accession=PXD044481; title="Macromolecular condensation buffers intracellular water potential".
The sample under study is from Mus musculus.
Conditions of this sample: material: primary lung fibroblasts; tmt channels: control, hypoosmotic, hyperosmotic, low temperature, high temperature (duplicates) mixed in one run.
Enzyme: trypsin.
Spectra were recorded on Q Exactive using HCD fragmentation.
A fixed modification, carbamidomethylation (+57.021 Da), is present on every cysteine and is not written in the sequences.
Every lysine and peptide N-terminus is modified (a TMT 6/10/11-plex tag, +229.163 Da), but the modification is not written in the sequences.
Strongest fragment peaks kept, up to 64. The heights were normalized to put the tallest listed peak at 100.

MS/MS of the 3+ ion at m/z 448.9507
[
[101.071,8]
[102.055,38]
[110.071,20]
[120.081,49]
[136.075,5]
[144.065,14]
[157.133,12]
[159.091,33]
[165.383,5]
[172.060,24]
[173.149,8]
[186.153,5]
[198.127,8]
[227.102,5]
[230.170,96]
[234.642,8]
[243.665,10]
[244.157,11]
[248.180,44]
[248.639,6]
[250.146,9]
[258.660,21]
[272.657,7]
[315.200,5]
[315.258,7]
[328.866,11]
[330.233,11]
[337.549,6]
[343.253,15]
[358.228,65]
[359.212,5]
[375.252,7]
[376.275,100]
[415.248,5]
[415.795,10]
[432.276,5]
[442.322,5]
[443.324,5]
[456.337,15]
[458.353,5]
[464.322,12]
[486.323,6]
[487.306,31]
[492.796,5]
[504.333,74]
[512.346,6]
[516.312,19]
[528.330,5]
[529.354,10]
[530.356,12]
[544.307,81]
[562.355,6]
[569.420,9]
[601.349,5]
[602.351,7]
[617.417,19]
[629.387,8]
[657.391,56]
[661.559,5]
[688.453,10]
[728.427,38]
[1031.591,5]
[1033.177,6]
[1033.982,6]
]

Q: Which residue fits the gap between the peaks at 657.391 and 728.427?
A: The observed gap, 71.036, agrees with the residue mass of alanine (A), 71.037.

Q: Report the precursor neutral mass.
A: Using (m/z − 1.00728) × 3, the mass is 1343.830 Da.

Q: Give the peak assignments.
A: 376.275 y1 +K, 504.333 y2 +Q, 617.417 y3 +I, 688.453 y4 +A, 358.228 b1 +Q, 544.307 b2 +W, 657.391 b3 +L, 728.427 b4 +A, 486.323 y2-H2O, 487.306 y2-NH3, 244.157 y2-NH3^2, 330.233 a1, 516.312 a2, 101.071 imm Q, 159.091 imm W, 230.170 whole tag

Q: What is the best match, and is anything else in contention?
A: QWLAIQK - 99%

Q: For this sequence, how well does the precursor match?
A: We calculate m/z 448.9516, so the error is -2.1 ppm.

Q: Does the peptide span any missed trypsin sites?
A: It has none.